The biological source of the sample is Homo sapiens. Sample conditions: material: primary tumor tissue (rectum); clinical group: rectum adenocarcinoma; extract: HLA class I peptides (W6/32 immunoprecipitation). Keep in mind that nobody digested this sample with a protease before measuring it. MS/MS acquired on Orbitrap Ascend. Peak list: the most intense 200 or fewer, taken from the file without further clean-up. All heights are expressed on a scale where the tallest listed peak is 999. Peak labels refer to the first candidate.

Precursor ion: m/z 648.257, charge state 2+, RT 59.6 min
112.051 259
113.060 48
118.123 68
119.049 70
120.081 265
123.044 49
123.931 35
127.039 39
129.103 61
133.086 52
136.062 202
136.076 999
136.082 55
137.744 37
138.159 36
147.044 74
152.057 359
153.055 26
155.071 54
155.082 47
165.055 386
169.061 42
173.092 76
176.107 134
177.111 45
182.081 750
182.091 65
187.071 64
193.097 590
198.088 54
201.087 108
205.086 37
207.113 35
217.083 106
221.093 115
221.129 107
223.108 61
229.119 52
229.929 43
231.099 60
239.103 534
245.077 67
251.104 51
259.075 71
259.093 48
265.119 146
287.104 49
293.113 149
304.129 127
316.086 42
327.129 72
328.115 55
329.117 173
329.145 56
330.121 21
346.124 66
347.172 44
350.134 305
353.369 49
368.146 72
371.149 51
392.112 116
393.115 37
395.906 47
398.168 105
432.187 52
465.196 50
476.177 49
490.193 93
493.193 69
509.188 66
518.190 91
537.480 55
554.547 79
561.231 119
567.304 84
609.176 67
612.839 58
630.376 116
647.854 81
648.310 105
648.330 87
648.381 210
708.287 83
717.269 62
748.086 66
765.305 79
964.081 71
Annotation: 182.081 y1 +Y | 239.103 y2 +G | 368.146 y3 +E | 717.269 y6 +EGY | 201.087 b2 +AE | 329.145 b3 +Q | 708.287 b6 +SYE | 765.305 b7 +G | 221.093 y2-H2O | 350.134 y3-H2O | 398.168 b4-H2O | 561.231 b5-H2O | 173.092 a2 | 136.076 Imm-Y
Peptide: AEQSYEGYEGY (secure)
Chemical formula: C57H74N12O23 | Intensity explained: 34% | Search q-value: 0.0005 | Species: Homo sapiens | Precursor neutral mass: 1294.499 Da | Stretches of unproven order: A1-E2, S4-Y5